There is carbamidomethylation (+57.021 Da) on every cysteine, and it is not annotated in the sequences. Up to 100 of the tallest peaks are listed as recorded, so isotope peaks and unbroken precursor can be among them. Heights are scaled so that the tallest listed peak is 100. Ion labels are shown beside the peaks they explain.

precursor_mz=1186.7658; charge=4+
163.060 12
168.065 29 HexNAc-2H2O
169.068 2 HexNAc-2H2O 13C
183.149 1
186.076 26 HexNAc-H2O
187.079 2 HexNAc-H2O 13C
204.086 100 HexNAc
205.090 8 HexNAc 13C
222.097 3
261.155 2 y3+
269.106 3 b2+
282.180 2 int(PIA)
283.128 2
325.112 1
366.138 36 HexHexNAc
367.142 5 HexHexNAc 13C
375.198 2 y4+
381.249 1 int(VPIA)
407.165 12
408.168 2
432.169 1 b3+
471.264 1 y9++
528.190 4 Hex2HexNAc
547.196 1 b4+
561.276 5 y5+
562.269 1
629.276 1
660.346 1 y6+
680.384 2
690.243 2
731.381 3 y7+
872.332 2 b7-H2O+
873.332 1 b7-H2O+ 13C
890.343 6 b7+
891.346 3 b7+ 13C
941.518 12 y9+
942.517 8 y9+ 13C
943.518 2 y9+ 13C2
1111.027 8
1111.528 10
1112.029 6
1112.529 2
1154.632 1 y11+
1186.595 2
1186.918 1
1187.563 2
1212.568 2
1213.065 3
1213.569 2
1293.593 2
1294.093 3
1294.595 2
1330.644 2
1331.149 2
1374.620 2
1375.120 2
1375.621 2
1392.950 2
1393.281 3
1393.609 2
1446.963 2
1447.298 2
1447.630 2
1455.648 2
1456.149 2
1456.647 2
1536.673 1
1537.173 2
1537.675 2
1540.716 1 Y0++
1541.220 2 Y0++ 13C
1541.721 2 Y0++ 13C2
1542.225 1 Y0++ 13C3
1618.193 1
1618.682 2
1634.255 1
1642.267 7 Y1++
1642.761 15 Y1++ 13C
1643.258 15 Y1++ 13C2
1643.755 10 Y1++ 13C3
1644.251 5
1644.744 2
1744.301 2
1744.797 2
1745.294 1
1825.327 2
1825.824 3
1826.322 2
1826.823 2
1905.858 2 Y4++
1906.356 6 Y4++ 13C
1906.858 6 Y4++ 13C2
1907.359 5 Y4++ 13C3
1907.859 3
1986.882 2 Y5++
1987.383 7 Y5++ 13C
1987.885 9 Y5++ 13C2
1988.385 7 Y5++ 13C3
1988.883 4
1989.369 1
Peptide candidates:
- MHYDQSQPPYYN[Glycan:HexNAc5Hex4]VTAMNVPIAVWNGGK (90%)
Precursor mass error: -1.3 ppm
Explained intensity: 72%
Precursor neutral mass: 4743.034 Da
Order not fixed by the main ion series: M1-H2, Q5-Q7, P8-M16, N17-V18, P19-I20, G25-K27

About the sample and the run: Proteins were digested with trypsin. These are HCD spectra.